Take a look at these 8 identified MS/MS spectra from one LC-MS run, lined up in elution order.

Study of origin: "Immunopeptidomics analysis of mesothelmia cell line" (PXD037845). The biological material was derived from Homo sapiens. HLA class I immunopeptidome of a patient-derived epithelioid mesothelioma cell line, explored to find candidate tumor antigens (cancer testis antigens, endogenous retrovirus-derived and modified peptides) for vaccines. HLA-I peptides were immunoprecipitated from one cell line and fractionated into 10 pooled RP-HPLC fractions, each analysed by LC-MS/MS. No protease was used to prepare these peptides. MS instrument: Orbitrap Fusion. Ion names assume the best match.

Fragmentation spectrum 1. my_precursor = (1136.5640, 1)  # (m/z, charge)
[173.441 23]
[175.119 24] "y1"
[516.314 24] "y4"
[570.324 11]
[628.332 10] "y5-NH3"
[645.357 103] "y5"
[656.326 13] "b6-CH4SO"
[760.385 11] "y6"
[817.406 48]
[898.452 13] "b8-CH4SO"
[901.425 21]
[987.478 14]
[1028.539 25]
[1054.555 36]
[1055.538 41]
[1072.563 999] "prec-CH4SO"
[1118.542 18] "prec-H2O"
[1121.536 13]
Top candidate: KTM[Oxidation]DEVIER
Assignment confidence: 90%
Modifications: oxidation on M3; Bond coverage: 4 of 8; Source protein: Retinal dehydrogenase 2 (ALDH1A2, O94788); Residues the ladder does not order: K1-M3, V6-E8

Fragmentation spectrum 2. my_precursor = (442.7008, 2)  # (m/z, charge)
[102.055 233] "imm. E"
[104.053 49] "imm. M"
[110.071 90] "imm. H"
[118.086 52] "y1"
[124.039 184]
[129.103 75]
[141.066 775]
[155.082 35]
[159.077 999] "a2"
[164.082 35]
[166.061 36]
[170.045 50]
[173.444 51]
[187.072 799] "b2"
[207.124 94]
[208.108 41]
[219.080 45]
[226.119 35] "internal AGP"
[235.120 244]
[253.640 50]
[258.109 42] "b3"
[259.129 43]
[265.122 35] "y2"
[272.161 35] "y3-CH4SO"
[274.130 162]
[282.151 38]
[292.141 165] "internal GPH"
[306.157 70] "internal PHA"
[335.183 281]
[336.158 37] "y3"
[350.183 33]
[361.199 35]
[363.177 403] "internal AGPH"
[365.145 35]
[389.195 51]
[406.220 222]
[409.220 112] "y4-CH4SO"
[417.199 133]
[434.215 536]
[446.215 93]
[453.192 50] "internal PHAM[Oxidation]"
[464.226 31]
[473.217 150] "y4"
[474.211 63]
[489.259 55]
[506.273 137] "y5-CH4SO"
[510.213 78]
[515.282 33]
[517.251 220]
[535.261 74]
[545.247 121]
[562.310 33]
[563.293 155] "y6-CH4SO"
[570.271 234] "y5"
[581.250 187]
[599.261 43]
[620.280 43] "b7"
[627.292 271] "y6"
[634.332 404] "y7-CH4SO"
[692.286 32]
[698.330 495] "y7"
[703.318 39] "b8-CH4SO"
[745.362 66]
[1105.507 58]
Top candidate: GEAGPHAM[Oxidation]V
Assignment confidence: 99%
Modifications: oxidation on M8; Bond coverage: 7 of 8; Source protein: Phosphoribosylformylglycinamidine synthase (PFAS, O15067); Residues the ladder does not order: G1-E2

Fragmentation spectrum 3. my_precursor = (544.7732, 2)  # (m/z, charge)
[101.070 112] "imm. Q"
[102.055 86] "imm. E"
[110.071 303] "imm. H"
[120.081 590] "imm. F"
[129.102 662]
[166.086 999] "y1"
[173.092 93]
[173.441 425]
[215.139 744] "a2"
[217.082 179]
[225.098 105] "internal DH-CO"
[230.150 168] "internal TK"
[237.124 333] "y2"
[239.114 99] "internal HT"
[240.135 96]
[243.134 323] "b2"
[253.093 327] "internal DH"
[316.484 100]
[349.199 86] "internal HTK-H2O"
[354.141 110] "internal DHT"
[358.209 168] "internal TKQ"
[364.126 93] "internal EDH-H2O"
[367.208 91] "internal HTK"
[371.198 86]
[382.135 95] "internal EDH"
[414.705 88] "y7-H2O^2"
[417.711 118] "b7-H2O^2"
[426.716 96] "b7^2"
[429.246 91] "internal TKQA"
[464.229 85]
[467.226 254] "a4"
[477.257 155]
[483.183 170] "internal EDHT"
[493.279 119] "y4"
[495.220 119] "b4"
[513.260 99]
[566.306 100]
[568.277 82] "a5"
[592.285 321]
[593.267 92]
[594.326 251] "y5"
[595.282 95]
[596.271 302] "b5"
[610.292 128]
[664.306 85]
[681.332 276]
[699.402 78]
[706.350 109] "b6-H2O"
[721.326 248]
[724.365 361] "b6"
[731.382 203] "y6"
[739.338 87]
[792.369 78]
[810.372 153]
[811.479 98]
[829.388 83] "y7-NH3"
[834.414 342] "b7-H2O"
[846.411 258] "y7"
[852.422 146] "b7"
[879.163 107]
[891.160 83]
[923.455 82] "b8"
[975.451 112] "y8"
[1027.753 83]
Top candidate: LEDHTKQAF
Assignment confidence: 99%
Modifications: none; Bond coverage: 8 of 8; Source protein: Kelch-like ECH-associated protein 1 (KEAP1, Q14145); Residues the ladder does not order: none

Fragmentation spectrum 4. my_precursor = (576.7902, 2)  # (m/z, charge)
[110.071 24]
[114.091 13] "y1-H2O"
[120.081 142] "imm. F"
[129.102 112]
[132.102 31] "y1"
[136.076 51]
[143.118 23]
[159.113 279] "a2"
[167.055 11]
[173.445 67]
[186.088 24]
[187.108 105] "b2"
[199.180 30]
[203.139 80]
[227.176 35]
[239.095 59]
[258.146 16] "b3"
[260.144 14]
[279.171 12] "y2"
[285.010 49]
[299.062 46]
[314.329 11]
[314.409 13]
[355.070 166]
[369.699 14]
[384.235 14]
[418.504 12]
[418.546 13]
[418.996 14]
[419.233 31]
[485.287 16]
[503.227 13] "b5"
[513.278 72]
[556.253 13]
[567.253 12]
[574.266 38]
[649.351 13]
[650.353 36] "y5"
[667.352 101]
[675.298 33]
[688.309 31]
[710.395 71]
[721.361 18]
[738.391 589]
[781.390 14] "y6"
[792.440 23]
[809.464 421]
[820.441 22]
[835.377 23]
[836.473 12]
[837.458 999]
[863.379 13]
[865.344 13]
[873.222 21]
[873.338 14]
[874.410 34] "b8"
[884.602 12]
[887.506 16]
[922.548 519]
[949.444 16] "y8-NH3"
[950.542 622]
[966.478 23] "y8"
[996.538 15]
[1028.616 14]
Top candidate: SVANMKENFL
Assignment confidence: 90%
Modifications: none; Bond coverage: 6 of 9; Source protein: Homeobox protein SIX4 (SIX4, Q9UIU6); Residues the ladder does not order: S1-V2, K6-N8

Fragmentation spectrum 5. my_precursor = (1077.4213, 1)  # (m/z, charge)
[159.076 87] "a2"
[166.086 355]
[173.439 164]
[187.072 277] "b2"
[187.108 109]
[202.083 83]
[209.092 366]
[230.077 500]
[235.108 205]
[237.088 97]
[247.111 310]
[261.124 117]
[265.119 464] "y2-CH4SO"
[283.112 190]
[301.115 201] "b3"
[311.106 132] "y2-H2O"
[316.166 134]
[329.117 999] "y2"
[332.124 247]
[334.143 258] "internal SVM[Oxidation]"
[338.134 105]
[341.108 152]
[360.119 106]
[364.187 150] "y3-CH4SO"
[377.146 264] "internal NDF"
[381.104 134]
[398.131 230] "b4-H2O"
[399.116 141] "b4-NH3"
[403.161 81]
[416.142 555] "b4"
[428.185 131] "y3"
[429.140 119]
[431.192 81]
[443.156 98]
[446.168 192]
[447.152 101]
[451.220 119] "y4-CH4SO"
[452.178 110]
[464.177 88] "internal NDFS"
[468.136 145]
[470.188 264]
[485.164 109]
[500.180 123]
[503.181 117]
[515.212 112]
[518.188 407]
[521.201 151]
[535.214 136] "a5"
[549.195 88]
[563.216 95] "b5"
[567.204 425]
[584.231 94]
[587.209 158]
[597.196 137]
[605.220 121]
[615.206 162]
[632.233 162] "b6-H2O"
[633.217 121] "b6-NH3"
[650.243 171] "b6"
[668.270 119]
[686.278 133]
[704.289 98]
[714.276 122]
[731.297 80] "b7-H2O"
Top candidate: GENDFSVM[Oxidation]Y
Assignment confidence: 99%
Modifications: oxidation on M8; Bond coverage: 6 of 8; Source protein: Histone-lysine N-methyltransferase KMT5B (KMT5B, Q4FZB7); Residues the ladder does not order: G1-E2, M8-Y9

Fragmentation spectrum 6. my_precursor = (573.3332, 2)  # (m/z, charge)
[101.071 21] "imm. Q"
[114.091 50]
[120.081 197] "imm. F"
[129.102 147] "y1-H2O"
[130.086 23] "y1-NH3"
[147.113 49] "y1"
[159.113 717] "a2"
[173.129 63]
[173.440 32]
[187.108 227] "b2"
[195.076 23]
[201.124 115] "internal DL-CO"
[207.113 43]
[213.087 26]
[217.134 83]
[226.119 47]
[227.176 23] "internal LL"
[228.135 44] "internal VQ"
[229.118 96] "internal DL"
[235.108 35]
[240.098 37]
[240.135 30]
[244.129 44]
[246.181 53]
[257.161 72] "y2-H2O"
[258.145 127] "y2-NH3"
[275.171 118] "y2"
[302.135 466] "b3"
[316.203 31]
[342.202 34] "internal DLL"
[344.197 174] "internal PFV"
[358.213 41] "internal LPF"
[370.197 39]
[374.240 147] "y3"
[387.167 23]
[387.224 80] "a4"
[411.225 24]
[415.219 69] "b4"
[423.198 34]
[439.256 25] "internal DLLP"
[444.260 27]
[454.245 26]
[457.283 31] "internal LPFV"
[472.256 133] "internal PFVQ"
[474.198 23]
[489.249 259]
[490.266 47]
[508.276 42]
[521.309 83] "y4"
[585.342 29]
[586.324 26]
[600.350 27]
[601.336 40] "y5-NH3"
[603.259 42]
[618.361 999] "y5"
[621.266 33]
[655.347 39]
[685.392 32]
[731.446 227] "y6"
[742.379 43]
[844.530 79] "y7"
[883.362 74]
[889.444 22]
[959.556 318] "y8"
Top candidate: SVDLLPFVQK
Assignment confidence: 99%
Modifications: none; Bond coverage: 8 of 9; Source protein: Lactosylceramide alpha-2,3-sialyltransferase (ST3GAL5, Q9UNP4); Residues the ladder does not order: S1-V2
Looks chimeric with: QEFSFFDKV/2 at m/z 573.78, with y2 246.181, y4 508.276, y5 655.347, y6 742.379, y7 889.444

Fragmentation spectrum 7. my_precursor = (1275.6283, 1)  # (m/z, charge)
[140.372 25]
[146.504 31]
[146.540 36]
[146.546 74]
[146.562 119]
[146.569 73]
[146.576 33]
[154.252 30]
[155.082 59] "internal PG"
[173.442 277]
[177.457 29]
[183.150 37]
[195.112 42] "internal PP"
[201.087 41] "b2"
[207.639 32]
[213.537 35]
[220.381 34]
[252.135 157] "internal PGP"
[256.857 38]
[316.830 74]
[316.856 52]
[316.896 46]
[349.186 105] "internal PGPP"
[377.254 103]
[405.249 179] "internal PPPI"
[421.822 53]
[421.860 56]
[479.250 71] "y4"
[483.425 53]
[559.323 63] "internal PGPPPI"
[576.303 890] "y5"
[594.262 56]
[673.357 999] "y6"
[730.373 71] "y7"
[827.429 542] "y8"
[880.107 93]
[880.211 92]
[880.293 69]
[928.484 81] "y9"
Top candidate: AEFTPGPPPISY
Assignment confidence: 99%
Modifications: none; Bond coverage: 7 of 11; Source protein: Zinc finger MIZ domain-containing protein 2 (ZMIZ2, Q8NF64); Residues the ladder does not order: A1-E2, P9-Y12

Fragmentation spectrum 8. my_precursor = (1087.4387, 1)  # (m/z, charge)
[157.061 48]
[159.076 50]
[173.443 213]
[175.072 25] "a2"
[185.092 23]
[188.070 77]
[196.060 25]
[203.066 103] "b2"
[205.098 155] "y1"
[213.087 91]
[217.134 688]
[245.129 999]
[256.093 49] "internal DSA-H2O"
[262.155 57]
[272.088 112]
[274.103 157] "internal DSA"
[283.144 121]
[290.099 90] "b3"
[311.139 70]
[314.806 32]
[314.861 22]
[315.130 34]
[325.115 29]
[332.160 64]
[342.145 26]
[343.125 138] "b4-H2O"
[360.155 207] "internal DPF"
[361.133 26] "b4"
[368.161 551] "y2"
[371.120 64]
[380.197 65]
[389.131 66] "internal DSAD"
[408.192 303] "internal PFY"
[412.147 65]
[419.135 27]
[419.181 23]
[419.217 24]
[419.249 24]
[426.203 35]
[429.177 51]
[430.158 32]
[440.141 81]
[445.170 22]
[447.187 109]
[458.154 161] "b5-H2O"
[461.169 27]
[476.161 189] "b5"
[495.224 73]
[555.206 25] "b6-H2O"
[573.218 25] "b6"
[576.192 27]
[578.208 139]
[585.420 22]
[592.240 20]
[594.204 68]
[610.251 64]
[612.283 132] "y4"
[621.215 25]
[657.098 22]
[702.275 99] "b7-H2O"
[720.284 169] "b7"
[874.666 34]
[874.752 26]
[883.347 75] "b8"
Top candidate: SDSADPFYW
Assignment confidence: 99%
Modifications: none; Bond coverage: 7 of 8; Residues the ladder does not order: S1-D2